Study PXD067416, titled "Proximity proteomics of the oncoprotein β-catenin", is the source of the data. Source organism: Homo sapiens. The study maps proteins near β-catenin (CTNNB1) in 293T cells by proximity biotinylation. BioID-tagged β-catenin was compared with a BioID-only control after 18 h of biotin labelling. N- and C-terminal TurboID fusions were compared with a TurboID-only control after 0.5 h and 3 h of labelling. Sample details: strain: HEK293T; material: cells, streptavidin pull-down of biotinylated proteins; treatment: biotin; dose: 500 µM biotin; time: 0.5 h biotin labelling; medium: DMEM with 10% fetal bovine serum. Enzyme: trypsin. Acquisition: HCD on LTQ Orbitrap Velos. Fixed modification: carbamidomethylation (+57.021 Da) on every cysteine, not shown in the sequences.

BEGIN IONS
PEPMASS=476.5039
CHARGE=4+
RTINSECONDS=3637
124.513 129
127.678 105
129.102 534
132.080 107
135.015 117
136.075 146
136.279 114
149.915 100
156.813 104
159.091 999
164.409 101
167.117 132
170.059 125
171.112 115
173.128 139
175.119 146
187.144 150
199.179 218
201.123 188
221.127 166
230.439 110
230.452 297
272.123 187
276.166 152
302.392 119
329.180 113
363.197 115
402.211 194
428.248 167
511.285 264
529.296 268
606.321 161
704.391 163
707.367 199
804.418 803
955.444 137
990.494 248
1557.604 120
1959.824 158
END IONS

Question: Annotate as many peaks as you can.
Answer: 175.119 is y(1), 363.197 is y(3), 606.321 is y(5), 707.367 is y(6), 804.418 is y(7), 990.494 is y(8), 329.180 is b(3), 428.248 is b(4), 529.296 is b(5), 511.285 is b(5)-H2O, 173.128 is internal-VT-CO, 201.123 is internal-VT, 272.123 is internal-DGV, 159.091 is immonium W

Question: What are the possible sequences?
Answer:
* KAEVTLDGVWPTDKTSR (prob. 99%)

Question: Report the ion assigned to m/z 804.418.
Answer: m/z 804.418 is labelled y(7), which refers to the last 7 residues (PTDKTSR), charge 1+.

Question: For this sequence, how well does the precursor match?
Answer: Expected m/z 476.5034; deviation +0.9 ppm.

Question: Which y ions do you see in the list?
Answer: y1, y3, y5, y6, y7 and y8.